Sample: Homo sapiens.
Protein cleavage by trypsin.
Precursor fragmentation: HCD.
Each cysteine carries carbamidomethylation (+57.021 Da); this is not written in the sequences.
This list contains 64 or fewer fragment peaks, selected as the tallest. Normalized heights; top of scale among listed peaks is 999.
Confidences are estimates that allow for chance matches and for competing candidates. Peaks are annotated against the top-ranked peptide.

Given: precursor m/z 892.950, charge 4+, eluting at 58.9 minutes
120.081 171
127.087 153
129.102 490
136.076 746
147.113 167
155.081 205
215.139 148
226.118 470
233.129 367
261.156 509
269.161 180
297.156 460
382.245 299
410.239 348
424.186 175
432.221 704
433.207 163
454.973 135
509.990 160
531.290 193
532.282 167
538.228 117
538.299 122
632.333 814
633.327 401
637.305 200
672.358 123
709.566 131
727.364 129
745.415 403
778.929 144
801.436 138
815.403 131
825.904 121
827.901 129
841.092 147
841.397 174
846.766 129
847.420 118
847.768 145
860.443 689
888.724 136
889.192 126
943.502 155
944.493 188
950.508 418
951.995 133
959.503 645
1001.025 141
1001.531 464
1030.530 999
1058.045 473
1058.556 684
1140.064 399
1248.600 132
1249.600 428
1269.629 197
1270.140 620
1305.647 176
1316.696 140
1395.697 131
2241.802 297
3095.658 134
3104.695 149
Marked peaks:
- a(2), 127.087
- y(1)-H2O, 129.102
- immonium Y, 136.076
- y(1), 147.113
- b(2), 155.081
- internal-TI, 215.139
- b(3), 226.118
- y(2), 261.156
- a(4), 269.161
- b(4), 297.156
- a(5), 382.245
- b(5), 410.239
- internal-PYY, 424.186
- y(4), 432.221
- y(5), 531.290
- b(6), 538.299
- y(6), 632.333
- b(12)-NH3++, 637.305
- b(13)++, 727.364
- y(7), 745.415
- y(14)++, 778.929
- y(8), 860.443
- b(9), 943.502
- y(17)++, 950.508
- y(9), 959.503
- y(18)++, 1001.025
- b(10), 1030.530
- y(19)++, 1058.556
- y(20)++, 1140.064
- y(22)++, 1270.140
- b(23)++, 1305.647
Leading candidate: GPAAIQKNYSPYYN[+0.9840]TIDDLKDQIVDLTVGNNK
Estimated probability: 0.85
Close rivals: GPAAIQKNYSPYYNTIDDLKDQIVDLTVGNNK via the M+1 peak [0.10]
Species: Homo sapiens
Order not fixed by the main ion series: G1-P2, K7-Y9, P11-Y12, I16-D18, L19-I23, G29-N30